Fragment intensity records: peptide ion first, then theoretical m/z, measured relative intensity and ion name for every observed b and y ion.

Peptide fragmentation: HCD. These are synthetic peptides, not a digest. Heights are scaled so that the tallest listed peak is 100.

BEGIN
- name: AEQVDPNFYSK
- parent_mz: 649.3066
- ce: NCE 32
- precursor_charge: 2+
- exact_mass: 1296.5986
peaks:
1097.526 / 6 [y9]
969.468 / 22 [y8]
870.399 / 36 [y7]
755.372 / 100 [y6]
658.320 / 8 [y5]
544.277 / 14 [y4]
543.241 / 2 [b5]
435.703 / 2 [y7++]
428.214 / 5 [b4]
397.208 / 24 [y3]
378.190 / 12 [y6++]
329.146 / 46 [b3]
234.145 / 20 [y2]
201.087 / 39 [b2]
147.113 / 8 [y1]
END

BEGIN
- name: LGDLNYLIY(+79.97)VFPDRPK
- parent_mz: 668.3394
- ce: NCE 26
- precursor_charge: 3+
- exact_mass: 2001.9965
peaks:
1327.681 / 11 [y10]
1244.596 / 12 [b10]
1214.597 / 14 [y9]
1145.528 / 22 [b9]
1101.513 / 17 [y8]
945.464 / 79 [y15++]
916.953 / 39 [y14++]
902.498 / 14 [b8]
880.426 / 4 [b14++]
859.439 / 20 [y13++]
858.483 / 13 [y7]
802.897 / 46 [y12++]
789.414 / 5 [b7]
759.415 / 29 [y6]
745.876 / 19 [y11++]
676.330 / 5 [b6]
664.344 / 27 [y10++]
612.346 / 100 [y5]
607.802 / 14 [y9++]
551.260 / 5 [y8++]
400.267 / 4 [y3]
380.211 / 4 [y6++]
306.677 / 31 [y5++]
286.140 / 30 [b3]
244.166 / 3 [y2]
171.113 / 13 [b2]
147.113 / 3 [y1]
END

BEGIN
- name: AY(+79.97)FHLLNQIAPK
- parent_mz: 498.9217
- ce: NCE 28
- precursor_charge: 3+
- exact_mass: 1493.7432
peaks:
1180.555 / 10 [b9]
1067.471 / 30 [b8]
939.412 / 21 [b7]
896.556 / 17 [y8]
825.370 / 21 [b6]
783.472 / 35 [y7]
712.360 / 21 [y11++]
712.285 / 31 [b5]
670.388 / 57 [y6]
599.201 / 97 [b4]
590.846 / 22 [y10++]
556.345 / 12 [y5]
534.239 / 41 [b8++]
517.311 / 15 [y9++]
470.210 / 25 [b7++]
462.142 / 2 [b3]
428.287 / 23 [y4]
413.188 / 7 [b6++]
356.646 / 22 [b5++]
315.203 / 46 [y3]
315.074 / 25 [b2]
300.104 / 17 [b4++]
244.166 / 100 [y2]
147.113 / 17 [y1]
END

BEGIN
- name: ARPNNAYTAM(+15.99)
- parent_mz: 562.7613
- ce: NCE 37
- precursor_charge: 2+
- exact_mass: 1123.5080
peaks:
959.469 / 20 [b9]
888.432 / 23 [b8]
787.385 / 26 [b7]
624.321 / 31 [b6]
553.284 / 21 [b5]
444.720 / 4 [b8++]
338.138 / 3 [y3]
312.664 / 7 [b6++]
277.146 / 3 [b5++]
237.090 / 31 [y2]
228.146 / 11 [b2]
166.053 / 100 [y1]
END

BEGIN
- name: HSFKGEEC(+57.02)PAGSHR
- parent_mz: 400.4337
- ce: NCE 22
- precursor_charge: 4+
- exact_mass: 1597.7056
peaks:
624.321 / 4 [y6]
600.759 / 3 [b11++]
572.248 / 3 [b10++]
550.233 / 2 [y10++]
536.729 / 2 [b9++]
527.268 / 6 [y5]
488.203 / 100 [b8++]
487.889 / 5 [y13+++]
458.879 / 1 [y12+++]
456.231 / 63 [y4]
408.188 / 4 [b7++]
399.210 / 9 [y3]
392.680 / 2 [y7++]
381.834 / 2 [b10+++]
372.167 / 1 [b3]
358.155 / 2 [b9+++]
325.804 / 2 [b8+++]
312.664 / 6 [y6++]
312.178 / 6 [y2]
228.619 / 5 [y4++]
225.098 / 2 [b2]
200.109 / 3 [y3++]
175.119 / 3 [y1]
156.593 / 2 [y2++]
END

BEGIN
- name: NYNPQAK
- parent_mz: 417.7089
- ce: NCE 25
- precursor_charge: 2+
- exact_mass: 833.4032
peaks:
720.367 / 17 [y6]
557.304 / 100 [y5]
443.261 / 90 [y4]
392.156 / 14 [b3]
360.687 / 6 [y6++]
346.208 / 4 [y3]
278.114 / 55 [b2]
218.150 / 12 [y2]
147.113 / 14 [y1]
END

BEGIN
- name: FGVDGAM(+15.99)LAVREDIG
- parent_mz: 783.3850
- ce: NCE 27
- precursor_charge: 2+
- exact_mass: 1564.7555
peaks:
1377.647 / 6 [b13]
1262.604 / 100 [y12]
1147.578 / 39 [y11]
1090.556 / 23 [y10]
1019.519 / 36 [y9]
977.476 / 6 [b10]
878.408 / 6 [b9]
872.484 / 37 [y8]
759.400 / 71 [y7]
745.869 / 25 [b14++]
709.851 / 13 [y14++]
689.327 / 59 [b13++]
688.362 / 40 [y6]
681.340 / 44 [y13++]
631.806 / 22 [y12++]
589.294 / 55 [y5]
547.251 / 8 [b6]
476.214 / 7 [b5]
419.193 / 33 [b4]
304.166 / 25 [b3]
205.097 / 68 [b2]
189.123 / 13 [y2]
END

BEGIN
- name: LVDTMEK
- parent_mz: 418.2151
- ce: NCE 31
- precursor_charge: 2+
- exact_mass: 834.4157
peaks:
722.339 / 50 [y6]
623.271 / 100 [y5]
508.244 / 32 [y4]
407.196 / 20 [y3]
276.155 / 32 [y2]
213.160 / 16 [b2]
147.113 / 31 [y1]
END

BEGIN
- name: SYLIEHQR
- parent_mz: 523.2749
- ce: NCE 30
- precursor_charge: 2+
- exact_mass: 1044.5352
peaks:
871.431 / 2 [b7]
795.447 / 82 [y6]
743.372 / 2 [b6]
682.363 / 100 [y5]
569.279 / 81 [y4]
479.759 / 12 [y7++]
477.271 / 3 [b4]
440.236 / 36 [y3]
398.227 / 46 [y6++]
364.187 / 36 [b3]
341.685 / 18 [y5++]
303.178 / 11 [y2]
285.143 / 3 [y4++]
251.103 / 76 [b2]
175.119 / 9 [y1]
END

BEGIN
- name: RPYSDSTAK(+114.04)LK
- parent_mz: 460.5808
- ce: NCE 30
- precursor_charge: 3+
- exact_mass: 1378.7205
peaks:
878.400 / 8 [b8]
876.479 / 7 [y7]
807.363 / 14 [b7]
761.452 / 20 [y6]
706.315 / 55 [b6]
674.420 / 32 [y5]
619.283 / 99 [b5]
573.372 / 100 [y4]
504.257 / 24 [b4]
502.335 / 78 [y3]
417.224 / 36 [b3]
353.661 / 7 [b6++]
337.713 / 8 [y5++]
310.145 / 5 [b5++]
287.190 / 8 [y4++]
260.197 / 32 [y2]
254.161 / 30 [b2]
147.113 / 25 [y1]
END

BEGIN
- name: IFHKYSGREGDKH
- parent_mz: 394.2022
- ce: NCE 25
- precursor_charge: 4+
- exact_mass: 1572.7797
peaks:
657.321 / 1 [y11++]
645.815 / 2 [b11++]
588.791 / 22 [y10++]
524.744 / 12 [y9++]
487.573 / 100 [y12+++]
473.577 / 7 [b12+++]
443.212 / 6 [y8++]
438.550 / 48 [y11+++]
430.879 / 2 [b11+++]
399.696 / 1 [y7++]
398.219 / 2 [b3]
392.863 / 4 [y10+++]
350.165 / 2 [y9+++]
284.172 / 5 [y2]
261.160 / 3 [b2]
156.077 / 40 [y1]
END

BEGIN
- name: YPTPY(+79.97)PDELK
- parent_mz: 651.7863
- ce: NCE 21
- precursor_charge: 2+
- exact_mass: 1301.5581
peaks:
1156.460 / 11 [b9]
1043.376 / 30 [b8]
1042.449 / 28 [y8]
941.402 / 75 [y7]
914.333 / 15 [b7]
570.255 / 71 [y9++]
521.728 / 100 [y8++]
471.204 / 26 [y7++]
389.239 / 9 [y3]
362.171 / 52 [b3]
261.123 / 18 [b2]
260.197 / 26 [y2]
147.113 / 16 [y1]
END

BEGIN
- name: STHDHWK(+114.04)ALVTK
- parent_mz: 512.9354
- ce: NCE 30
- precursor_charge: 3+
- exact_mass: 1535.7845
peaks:
1096.626 / 7 [y8]
959.567 / 15 [y7]
773.488 / 24 [y6]
764.311 / 10 [b6]
725.383 / 8 [y11++]
695.847 / 5 [b11++]
674.860 / 100 [y10++]
645.323 / 24 [b10++]
606.330 / 35 [y9++]
595.789 / 26 [b9++]
578.232 / 28 [b5]
548.817 / 15 [y8++]
539.247 / 29 [b8++]
531.350 / 34 [y5]
503.728 / 23 [b7++]
480.287 / 34 [y7++]
460.313 / 10 [y4]
441.173 / 18 [b4]
382.659 / 6 [b6++]
347.229 / 13 [y3]
326.146 / 5 [b3]
248.160 / 53 [y2]
189.087 / 24 [b2]
147.113 / 54 [y1]
END